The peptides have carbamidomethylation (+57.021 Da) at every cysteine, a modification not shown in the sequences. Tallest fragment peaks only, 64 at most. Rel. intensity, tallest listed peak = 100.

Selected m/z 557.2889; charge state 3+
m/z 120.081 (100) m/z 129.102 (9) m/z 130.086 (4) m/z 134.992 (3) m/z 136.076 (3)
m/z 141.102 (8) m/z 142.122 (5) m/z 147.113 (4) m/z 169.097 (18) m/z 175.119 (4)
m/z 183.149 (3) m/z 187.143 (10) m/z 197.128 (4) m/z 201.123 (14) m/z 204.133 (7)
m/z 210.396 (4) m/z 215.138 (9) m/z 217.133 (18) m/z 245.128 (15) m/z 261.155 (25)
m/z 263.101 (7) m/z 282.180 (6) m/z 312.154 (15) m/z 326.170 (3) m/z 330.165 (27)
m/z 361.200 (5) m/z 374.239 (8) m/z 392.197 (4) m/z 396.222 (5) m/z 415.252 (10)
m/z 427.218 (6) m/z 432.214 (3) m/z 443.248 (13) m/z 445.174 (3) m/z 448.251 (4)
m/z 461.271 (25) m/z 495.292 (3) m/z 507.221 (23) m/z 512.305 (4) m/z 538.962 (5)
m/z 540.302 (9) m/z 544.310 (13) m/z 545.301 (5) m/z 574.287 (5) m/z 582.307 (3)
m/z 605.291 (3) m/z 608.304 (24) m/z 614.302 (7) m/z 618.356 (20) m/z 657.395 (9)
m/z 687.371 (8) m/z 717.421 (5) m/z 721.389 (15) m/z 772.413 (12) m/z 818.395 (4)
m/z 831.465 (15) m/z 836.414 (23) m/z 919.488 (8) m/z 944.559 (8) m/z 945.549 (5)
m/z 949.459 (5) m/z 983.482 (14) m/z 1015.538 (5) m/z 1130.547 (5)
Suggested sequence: LTDLPFFDLM[+15.9949]SIGGK
Match confidence: almost certain, 99%
Other candidates: none
Mods: oxidation on M10 | Elemental formula: C77H120N16O23S | Precursor mass error: +0.9 ppm | Intensity explained: 77% | Cleavages seen: 13 of 14
Explained peaks:
m/z 120.081 (100)(immonium F) m/z 129.102 (9)(y1-H2O+) m/z 130.086 (4)(y1-NH3+) m/z 134.992 (3)(unknown) m/z 136.076 (3)(unknown)
m/z 141.102 (8)(unknown) m/z 142.122 (5)(unknown) m/z 147.113 (4)(y1+) m/z 169.097 (18)(unknown) m/z 175.119 (4)(unknown)
m/z 183.149 (3)(unknown) m/z 187.143 (10)(a2+) m/z 197.128 (4)(b2-H2O+) m/z 201.123 (14)(internal-SI) m/z 204.133 (7)(y2+)
m/z 210.396 (4)(unknown) m/z 215.138 (9)(b2+) m/z 217.133 (18)(internal-PF-CO) m/z 245.128 (15)(internal-PF) m/z 261.155 (25)(y3+)
m/z 263.101 (7)(internal-FD) m/z 282.180 (6)(unknown) m/z 312.154 (15)(b3-H2O+) m/z 326.170 (3)(internal-DLP) m/z 330.165 (27)(b3+)
m/z 361.200 (5)(y7++) m/z 374.239 (8)(y4+) m/z 392.197 (4)(internal-PFF) m/z 396.222 (5)(unknown) m/z 415.252 (10)(a4+)
m/z 427.218 (6)(internal-TDLP) m/z 432.214 (3)(unknown) m/z 443.248 (13)(b4+) m/z 445.174 (3)(unknown) m/z 448.251 (4)(unknown)
m/z 461.271 (25)(y5+) m/z 495.292 (3)(unknown) m/z 507.221 (23)(internal-PFFD) m/z 512.305 (4)(a5+) m/z 538.962 (5)(unknown)
m/z 540.302 (9)(b5+) m/z 544.310 (13)(y6-CH4SO+) m/z 545.301 (5)(unknown) m/z 574.287 (5)(unknown) m/z 582.307 (3)(y11-CH4SO++)
m/z 605.291 (3)(unknown) m/z 608.304 (24)(y6+) m/z 614.302 (7)(y11++) m/z 618.356 (20)(unknown) m/z 657.395 (9)(y7-CH4SO+)
m/z 687.371 (8)(b6+) m/z 717.421 (5)(unknown) m/z 721.389 (15)(y7+) m/z 772.413 (12)(y8-CH4SO+) m/z 818.395 (4)(unknown)
m/z 831.465 (15)(unknown) m/z 836.414 (23)(y8+) m/z 919.488 (8)(y9-CH4SO+) m/z 944.559 (8)(unknown) m/z 945.549 (5)(unknown)
m/z 949.459 (5)(b8+) m/z 983.482 (14)(y9+) m/z 1015.538 (5)(unknown) m/z 1130.547 (5)(y10+)

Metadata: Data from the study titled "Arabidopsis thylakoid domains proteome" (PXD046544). Species: Arabidopsis thaliana. Enzyme used for proteolysis: trypsin. The instrument in this experiment was Q Exactive; ions were fragmented by HCD.